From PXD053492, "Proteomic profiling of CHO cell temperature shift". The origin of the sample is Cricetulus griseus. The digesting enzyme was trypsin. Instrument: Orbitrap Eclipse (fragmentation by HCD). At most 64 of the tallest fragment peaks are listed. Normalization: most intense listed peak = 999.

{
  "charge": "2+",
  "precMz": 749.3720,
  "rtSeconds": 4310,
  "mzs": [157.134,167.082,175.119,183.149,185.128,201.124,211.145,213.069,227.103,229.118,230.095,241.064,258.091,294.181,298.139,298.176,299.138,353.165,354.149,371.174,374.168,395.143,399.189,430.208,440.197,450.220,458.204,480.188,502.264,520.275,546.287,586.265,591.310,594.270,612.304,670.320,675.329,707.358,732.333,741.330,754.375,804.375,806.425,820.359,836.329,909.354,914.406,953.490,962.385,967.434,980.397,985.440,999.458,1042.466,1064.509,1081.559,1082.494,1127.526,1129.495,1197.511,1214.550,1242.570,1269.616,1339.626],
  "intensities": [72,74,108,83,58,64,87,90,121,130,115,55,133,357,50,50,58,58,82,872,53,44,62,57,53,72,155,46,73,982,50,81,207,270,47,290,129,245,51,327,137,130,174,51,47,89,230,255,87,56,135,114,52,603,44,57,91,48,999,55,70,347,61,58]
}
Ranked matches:
#1 LDSTQFVLGSSSEK	0.90
Monoisotopic mass: 1496.7359 Da; Matched intensity: 15%; Measured neutral mass: 1496.729 Da; Order not fixed by the main ion series: L1-D2, S3-T4, G9-S10, S11-K14
Matched peaks: 450.220 -> y_4; 594.270 -> y_6; 707.358 -> y_7; 806.425 -> y_8; 953.490 -> y_9; 1081.559 -> y_10; 1269.616 -> y_12; 229.118 -> b_2; 1064.509 -> y_10-NH3; 298.139 -> b_3-H2O; 399.189 -> b_4-H2O; 201.124 -> a_2
Looks chimeric with: C(cam)PLSGAC(cam)YAPEFK, charge 2, m/z 750.33; its peaks: 258.091 -> b_2; 294.181 -> y_2; 371.174 -> b_3; 458.204 -> b_4; 520.275 -> y_4; 586.265 -> b_6; 591.310 -> y_5; 754.375 -> y_6; 909.354 -> b_8; 914.406 -> y_7; 980.397 -> b_9; 985.440 -> y_8; 1042.466 -> y_9; 1129.495 -> y_10; 1339.626 -> y_12